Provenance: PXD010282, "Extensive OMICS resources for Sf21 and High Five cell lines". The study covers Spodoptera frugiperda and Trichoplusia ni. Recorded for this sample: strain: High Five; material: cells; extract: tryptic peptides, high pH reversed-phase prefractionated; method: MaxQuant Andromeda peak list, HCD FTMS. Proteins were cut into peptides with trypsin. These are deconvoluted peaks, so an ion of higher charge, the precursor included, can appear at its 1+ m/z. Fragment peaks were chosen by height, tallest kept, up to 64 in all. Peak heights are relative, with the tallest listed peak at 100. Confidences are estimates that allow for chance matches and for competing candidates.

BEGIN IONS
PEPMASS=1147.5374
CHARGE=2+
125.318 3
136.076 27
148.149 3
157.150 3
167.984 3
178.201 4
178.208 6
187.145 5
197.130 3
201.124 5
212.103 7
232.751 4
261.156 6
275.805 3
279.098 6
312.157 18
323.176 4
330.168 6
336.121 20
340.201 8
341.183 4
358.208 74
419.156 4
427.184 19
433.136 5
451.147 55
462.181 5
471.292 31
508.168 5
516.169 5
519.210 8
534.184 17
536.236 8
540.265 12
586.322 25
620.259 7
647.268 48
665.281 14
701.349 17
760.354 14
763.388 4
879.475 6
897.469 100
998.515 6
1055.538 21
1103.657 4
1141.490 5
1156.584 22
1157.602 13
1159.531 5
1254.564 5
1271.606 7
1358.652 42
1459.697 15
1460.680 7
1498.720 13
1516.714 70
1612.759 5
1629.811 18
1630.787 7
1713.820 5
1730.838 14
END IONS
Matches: {"DGYDLTIGTSDTGTPVDDLPNK": "99%"}
PTMs: none; Chemical formula: C97H152N24O40; Monoisotopic mass: 2293.0598 Da; Precursor mass error: +0.2 ppm; Share of listed intensity explained: 83%; Backbone bonds with an ion: 17 of 21; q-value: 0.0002; Source protein: Methyltransferase C9orf114 (LOC113500439, A0A7E5W8N0); Neutral mass: 2293.060 Da; Residues the ladder does not order: D1-Y3, P15-V16, N21-K22
Peaks accounted for: 897.469 [y8], 358.208 [y3], 1516.714 [y15], 451.147 [b4], 647.268 [b6-H2O], 1358.652 [y13], 471.292 [y4], 136.076 [imm(Y)], 586.322 [y5], 1156.584 [y11], 1055.538 [y10], 336.121 [b3], 427.184 [int. PVDD], 1629.811 [y16], 312.157 [int. PVD], 701.349 [y6], 1459.697 [y14], 760.354 [b7-H2O], 665.281 [b6], 1730.838 [y17], 1498.720 [y15-H2O], 540.265 [int. PVDDL], 340.201 [y3-H2O], 212.103 [int. PN], 1271.606 [y12], 261.156 [y2], 279.098 [int. YD], 330.168 [int. DLT], 998.515 [y9], 1713.820 [y17-NH3], 1612.759 [y16-NH3], 433.136 [b4-H2O], 341.183 [y3-NH3], 197.130 [int. PV]